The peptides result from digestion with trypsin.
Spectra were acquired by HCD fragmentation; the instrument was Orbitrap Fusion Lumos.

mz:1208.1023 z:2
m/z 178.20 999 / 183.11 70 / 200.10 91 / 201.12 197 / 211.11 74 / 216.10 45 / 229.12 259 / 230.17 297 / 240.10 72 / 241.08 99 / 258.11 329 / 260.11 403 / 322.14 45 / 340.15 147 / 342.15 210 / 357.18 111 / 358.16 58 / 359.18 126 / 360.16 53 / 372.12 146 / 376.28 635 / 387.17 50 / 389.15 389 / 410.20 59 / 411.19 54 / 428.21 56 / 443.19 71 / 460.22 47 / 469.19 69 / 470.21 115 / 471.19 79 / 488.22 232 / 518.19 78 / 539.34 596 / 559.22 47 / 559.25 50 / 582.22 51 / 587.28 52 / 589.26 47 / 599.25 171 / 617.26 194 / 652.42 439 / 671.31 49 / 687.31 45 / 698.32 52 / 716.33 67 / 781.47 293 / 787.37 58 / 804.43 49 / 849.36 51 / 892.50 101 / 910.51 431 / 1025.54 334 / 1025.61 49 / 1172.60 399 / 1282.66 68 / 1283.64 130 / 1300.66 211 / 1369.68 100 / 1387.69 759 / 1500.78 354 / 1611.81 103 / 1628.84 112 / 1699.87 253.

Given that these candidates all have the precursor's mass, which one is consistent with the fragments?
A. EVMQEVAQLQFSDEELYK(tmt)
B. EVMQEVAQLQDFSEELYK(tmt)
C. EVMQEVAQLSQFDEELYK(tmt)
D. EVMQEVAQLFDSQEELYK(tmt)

EVMQEVAQLSQFDEELYK(tmt) (C). Matches (b and y ions) = 16 for A, 15 for B, 18 for C and 15 for D.

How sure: high, 99%
Ion assignments:
- AQ internal, 200.10
- a2, 201.12
- b2-H2O, 211.11
- SQ internal, 216.10
- b2, 229.12
- intact tag, 230.17
- QE-H2O internal, 240.10
- QE internal, 258.11
- MQ internal, 260.11
- b3-H2O, 342.15
- QEV internal, 357.18
- VMQ internal, 359.18
- b3, 360.16
- y1, 376.28
- MQE internal, 389.15
- QEVA internal, 428.21
- a4, 460.22
- b4-H2O, 470.21
- b4-NH3, 471.19
- b4, 488.22
- y2, 539.34
- a5, 589.26
- b5-H2O, 599.25
- b5, 617.26
- y3, 652.42
- b6-H2O, 698.32
- b6, 716.33
- y4, 781.47
- b7, 787.37
- y5-H2O, 892.50
- y5, 910.51
- y6, 1025.54
- y7, 1172.60
- y8-H2O, 1282.66
- y8-NH3, 1283.64
- y8, 1300.66
- y9-H2O, 1369.68
- y9, 1387.69
- y10, 1500.78
- y11-NH3, 1611.81
- y11, 1628.84
- y12, 1699.87